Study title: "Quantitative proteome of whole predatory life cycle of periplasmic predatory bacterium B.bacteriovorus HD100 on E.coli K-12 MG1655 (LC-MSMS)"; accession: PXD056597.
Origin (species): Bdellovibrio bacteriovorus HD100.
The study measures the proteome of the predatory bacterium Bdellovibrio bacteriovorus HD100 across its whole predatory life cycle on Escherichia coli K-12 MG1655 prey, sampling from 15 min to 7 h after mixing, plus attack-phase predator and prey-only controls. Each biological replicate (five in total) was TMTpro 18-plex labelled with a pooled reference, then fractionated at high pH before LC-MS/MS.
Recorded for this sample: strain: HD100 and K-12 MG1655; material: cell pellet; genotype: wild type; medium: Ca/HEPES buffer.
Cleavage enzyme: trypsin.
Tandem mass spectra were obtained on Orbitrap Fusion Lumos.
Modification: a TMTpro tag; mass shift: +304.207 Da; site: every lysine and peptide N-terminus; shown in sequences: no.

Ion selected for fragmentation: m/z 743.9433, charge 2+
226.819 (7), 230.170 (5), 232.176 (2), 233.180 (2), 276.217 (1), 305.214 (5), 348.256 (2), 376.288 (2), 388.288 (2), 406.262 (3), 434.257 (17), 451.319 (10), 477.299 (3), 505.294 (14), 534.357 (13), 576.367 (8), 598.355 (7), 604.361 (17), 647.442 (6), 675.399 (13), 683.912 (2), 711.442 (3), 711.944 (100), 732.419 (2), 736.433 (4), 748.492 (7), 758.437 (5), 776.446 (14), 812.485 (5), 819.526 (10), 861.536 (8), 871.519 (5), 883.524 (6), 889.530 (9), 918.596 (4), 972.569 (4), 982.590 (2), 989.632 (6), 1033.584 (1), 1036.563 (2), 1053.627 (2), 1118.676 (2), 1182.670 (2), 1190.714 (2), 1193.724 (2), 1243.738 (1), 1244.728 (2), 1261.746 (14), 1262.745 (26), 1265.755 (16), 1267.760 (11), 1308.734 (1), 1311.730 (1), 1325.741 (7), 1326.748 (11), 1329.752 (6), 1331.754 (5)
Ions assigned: 305.21 is intact tag | 406.26 is a1 | 434.26 is b1 | 451.32 is y1 | 477.30 is a2 | 505.29 is b2 | 534.36 is y2-64 | 576.37 is a3 | 598.36 is y2 | 604.36 is b3 | 647.44 is y3-64 | 675.40 is b4 | 711.44 is y3 | 711.94 is precursor-64^2+ | 748.49 is y4-64 | 758.44 is b5-18 | 776.45 is b5 | 812.49 is y4 | 819.53 is y5-64 | 861.54 is a6 | 871.52 is b6-18 | 883.52 is y5 | 889.53 is b6 | 918.60 is y6-64 | 972.57 is b7-64 | 982.59 is y6 | 989.63 is y7-64 | 1036.56 is b7 | 1053.63 is y7
Putative IDs: {"EAVATIM[+15.9949]K": "firm, 99%"}
Modified residues: oxidation on M7; Precursor mass error: -0.1 ppm; Share of listed intensity explained: 68%; Cleavages seen: 7 of 7; Protein match: Large ribosomal subunit protein bL17 (rplQ, Q6MJ37); Residues: 75-82; Precursor neutral mass: 1485.872 Da